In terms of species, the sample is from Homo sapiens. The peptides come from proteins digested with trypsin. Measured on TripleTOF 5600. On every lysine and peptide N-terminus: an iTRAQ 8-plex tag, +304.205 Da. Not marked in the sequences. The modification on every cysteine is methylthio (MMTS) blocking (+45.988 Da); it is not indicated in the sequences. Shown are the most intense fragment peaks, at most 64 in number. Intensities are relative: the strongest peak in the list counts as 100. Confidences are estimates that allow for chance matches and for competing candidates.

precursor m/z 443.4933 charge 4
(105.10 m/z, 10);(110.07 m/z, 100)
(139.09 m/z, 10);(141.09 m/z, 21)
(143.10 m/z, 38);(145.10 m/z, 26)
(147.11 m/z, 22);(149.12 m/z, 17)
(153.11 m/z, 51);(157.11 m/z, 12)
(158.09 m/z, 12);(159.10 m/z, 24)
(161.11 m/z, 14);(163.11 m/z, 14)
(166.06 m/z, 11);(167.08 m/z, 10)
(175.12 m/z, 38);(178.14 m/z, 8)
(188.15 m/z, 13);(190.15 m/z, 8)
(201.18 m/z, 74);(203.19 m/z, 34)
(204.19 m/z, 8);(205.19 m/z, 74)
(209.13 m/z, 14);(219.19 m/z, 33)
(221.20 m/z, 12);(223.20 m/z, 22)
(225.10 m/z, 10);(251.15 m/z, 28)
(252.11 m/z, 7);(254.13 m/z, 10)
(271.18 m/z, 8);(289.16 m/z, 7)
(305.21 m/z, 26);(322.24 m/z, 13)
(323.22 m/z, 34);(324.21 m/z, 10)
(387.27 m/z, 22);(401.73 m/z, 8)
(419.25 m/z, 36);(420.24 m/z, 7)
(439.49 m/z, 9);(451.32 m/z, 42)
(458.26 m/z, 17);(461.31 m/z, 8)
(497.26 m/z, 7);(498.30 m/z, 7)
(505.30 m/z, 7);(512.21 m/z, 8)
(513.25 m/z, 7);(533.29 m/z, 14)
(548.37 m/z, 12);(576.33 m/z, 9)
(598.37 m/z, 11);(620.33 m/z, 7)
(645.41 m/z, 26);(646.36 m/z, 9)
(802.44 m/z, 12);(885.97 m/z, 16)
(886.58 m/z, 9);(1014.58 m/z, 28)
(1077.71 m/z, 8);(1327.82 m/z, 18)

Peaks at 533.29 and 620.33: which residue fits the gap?
Gap of 87.04 observed, consistent with residue mass 87.03 for serine (S).

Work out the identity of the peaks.
immonium H	110.07
y1-NH3	158.09
y1	175.12
y2-NH3	271.18
y3	387.27
b1	419.25
y7 2+	458.26
y4-H2O	498.30
a2	505.30
b2	533.29
b3	620.33
y8	1014.58

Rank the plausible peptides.
NNSHVNREEVIR (prob. 0.99)

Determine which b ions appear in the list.
b1, b2 and b3.